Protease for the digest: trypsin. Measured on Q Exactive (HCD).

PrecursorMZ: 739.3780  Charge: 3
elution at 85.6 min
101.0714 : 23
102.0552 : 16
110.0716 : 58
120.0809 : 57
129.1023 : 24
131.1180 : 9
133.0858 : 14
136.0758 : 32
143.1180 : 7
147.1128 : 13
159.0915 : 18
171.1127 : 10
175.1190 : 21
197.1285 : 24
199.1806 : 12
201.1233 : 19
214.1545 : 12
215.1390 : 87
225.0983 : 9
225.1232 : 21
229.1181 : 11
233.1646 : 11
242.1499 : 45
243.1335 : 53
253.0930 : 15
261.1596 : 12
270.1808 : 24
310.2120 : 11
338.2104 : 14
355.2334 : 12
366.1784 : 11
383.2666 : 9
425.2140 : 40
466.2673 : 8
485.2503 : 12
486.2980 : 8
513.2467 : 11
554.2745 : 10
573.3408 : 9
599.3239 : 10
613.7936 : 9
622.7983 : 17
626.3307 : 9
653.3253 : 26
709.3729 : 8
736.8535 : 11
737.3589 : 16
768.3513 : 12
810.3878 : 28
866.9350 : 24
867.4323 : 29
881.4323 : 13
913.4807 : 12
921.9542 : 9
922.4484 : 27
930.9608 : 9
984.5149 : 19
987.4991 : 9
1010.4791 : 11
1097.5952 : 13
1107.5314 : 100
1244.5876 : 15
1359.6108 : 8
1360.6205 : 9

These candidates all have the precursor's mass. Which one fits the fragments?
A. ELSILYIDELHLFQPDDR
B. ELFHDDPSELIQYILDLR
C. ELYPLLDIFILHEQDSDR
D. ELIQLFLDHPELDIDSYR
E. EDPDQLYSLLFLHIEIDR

The answer is D.

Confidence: firm
Assignments: 175.12: y1; 425.21: y3; 653.33: y5; 768.35: y6; 881.43: y7; 1010.48: y8; 1107.53: y9; 554.27: y9(2+); 1244.59: y10; 622.80: y10(2+); 1359.61: y11; 736.85: y12(2+); 810.39: y13(2+); 866.94: y14(2+); 930.96: y15(2+); 987.50: y16(2+); 243.13: b2; 613.79: y10-18(2+); 921.95: y15-18(2+); 922.45: y15-17(2+); 225.12: b2-18; 338.21: b3-18; 466.27: b4-18; 102.06: a1; 215.14: a2; 201.12: int LD-28; 214.15: int IQ-28; 225.10: int DH-28; 229.12: int LD; 233.16: int LF-28; 242.15: int IQ; 253.09: int DH; 261.16: int LF; 355.23: int LIQ; 366.18: int LDH; 513.25: int FLDH; 101.07: Imm-Q; 110.07: Imm-H; 120.08: Imm-F; 136.08: Imm-Y; 737.36: y12(2+) 13C; 867.43: y14(2+) 13C; 1360.62: y11 13C